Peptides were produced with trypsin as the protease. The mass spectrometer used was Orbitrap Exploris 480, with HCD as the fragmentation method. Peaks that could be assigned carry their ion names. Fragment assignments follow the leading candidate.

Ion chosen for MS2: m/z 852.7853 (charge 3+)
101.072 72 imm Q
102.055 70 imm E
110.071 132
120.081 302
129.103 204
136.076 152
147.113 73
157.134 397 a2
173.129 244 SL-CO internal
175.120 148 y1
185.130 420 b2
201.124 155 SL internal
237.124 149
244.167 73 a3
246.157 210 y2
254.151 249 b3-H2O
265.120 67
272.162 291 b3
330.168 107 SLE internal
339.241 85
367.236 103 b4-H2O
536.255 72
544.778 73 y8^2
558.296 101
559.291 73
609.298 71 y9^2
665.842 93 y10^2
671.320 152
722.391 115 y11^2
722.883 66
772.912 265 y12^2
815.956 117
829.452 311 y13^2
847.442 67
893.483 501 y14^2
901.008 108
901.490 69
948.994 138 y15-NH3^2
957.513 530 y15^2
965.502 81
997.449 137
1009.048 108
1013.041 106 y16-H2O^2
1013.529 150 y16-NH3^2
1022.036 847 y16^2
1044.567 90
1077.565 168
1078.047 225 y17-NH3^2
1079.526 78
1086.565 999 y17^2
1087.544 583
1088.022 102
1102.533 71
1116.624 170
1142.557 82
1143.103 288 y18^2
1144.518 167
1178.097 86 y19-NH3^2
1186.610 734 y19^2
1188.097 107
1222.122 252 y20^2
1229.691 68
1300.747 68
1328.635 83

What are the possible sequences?
LASLEEQQLTLLERWEELEAR
Match probability: 0.99
Another precursor seems to contribute: HGIDFTPNDFIAIGTDVLKVEQK, 3+, precursor 853.12. Ions: y1 147.113, b6 671.320, b9 997.449, b10 1144.518, y12 1300.747, b12 1328.635